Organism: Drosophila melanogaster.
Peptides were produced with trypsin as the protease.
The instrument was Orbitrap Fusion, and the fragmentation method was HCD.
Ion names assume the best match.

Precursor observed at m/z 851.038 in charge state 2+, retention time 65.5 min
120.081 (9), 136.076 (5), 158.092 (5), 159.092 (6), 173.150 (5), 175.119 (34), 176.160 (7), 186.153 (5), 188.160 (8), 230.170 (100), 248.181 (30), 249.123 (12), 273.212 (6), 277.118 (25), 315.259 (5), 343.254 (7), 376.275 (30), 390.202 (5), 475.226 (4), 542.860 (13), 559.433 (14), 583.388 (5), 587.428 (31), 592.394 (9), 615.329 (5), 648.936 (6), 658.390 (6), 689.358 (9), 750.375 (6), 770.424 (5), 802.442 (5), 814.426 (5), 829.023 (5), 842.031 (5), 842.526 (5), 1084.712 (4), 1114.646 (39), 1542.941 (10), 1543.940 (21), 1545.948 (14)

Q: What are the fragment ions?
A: y1 +R 175.119, y10 1114.646, b1 +(tmt)-K(tmt) 587.428, b6 1084.712, b6^2 542.860, b7^2 +V 592.394, b8^2 +L 648.936, y1-NH3 158.092, b7-H2O^2 583.388, a1 559.433, precursor-H2O^2 842.031, precursor-NH3^2 842.526, tag ion 230.170

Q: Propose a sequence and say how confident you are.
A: (tmt)-K(tmt)PVTLSVLTER
P(correct): 0.99

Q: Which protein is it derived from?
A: RE08455p (CG4752, Q8MS45), residues 1192 to 1202; the same sequence is also encoded elsewhere (other genes: 1).